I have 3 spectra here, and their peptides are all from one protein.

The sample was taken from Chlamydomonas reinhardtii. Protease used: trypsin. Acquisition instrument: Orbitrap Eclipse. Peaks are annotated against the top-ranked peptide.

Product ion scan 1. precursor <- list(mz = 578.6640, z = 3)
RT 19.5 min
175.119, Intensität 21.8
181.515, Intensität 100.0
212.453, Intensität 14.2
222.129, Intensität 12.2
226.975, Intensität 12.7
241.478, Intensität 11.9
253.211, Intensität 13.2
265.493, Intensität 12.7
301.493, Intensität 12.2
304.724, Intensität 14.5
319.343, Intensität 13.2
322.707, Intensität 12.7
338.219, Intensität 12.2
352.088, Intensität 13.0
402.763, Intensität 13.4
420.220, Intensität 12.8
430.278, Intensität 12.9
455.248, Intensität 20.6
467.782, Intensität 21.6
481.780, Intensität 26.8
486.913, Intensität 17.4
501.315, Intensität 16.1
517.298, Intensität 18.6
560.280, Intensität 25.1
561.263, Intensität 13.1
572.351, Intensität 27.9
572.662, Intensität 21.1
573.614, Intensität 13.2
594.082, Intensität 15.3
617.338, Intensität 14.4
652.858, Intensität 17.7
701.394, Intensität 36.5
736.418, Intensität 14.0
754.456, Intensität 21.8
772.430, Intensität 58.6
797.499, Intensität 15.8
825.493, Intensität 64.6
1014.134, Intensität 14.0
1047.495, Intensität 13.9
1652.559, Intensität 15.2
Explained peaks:
  175.12 y1
  430.28 y4
  501.32 y5
  572.35 y6
  701.39 y7
  772.43 y8
  455.25 y9 2+
  754.46 b7
  825.49 b8
  481.78 b9 2+
  517.30 b10 2+
  617.34 b12 2+
  652.86 b13 2+
  338.22 b3-NH3
  797.50 a8
  572.66 p-H2O 3+
Top hit: VRVLGTQAHAEAAAIAR (prob. 99%)

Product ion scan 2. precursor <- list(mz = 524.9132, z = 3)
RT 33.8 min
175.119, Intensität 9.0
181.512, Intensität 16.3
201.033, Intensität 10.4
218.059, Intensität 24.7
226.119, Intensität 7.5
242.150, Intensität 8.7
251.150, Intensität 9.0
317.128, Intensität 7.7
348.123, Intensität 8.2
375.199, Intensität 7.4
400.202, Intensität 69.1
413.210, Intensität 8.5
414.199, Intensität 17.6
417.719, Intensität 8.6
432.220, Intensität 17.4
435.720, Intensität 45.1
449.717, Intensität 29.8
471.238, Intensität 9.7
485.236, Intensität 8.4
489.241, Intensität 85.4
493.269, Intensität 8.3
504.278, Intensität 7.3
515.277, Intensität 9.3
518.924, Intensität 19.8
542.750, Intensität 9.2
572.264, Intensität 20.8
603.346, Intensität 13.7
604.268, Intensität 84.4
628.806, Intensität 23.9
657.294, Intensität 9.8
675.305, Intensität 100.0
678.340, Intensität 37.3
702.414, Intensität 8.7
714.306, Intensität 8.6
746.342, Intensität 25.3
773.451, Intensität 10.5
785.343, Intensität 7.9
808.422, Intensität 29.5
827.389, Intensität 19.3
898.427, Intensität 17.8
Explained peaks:
  175.12 y1
  375.20 y3
  432.22 y4
  489.24 y5
  604.27 y6
  675.31 y7
  746.34 y8
  572.26 y11 2+
  628.81 y12 2+
  678.34 y13 2+
  218.06 b2
  317.13 b3
  714.31 b6
  827.39 b7
  414.20 b7 2+
  898.43 b8
  449.72 b8 2+
  485.24 b9 2+
  542.75 b10 2+
  657.29 y7-H2O
  251.15 internal LH
Top hit: GC(+57.02)VLHM(+15.99)LAADGGAER (prob. 99%)

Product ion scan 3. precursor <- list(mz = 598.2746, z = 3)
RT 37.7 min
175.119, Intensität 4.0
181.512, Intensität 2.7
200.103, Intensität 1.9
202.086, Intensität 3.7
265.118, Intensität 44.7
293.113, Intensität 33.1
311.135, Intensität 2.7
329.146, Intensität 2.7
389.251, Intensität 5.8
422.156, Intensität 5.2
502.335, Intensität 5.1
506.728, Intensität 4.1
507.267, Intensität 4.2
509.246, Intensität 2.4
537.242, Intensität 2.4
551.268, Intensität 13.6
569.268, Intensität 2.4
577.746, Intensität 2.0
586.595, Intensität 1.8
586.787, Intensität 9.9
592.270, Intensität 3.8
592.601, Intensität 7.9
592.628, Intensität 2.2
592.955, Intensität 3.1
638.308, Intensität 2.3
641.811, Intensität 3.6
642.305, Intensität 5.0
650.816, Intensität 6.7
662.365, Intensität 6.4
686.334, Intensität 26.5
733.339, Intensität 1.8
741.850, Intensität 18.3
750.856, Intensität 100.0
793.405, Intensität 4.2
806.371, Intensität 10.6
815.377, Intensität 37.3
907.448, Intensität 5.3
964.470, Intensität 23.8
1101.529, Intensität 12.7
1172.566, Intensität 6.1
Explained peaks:
  175.12 y1
  389.25 y3
  502.34 y4
  662.37 y5
  793.41 y6
  907.45 y7
  964.47 y8
  1101.53 y9
  551.27 y9 2+
  1172.57 y10
  586.79 y10 2+
  650.82 y11 2+
  686.33 y12 2+
  750.86 y13 2+
  815.38 y14 2+
  293.11 b2
  422.16 b3
  641.81 y11-H2O 2+
  642.31 y11-NH3 2+
  741.85 y13-H2O 2+
  806.37 y14-H2O 2+
  265.12 a2
  592.27 p-H2O 3+
  592.60 p-NH3 3+
  200.10 internal AQ
  311.14 internal EAQ-H2O
  329.15 internal EAQ
Top hit: YEEAQAHGNMC(+57.02)ITLR (prob. 99%)

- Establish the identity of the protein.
  AAA+ ATPase domain-containing protein (CHLRE_17g747247v5, A0A2K3CS49).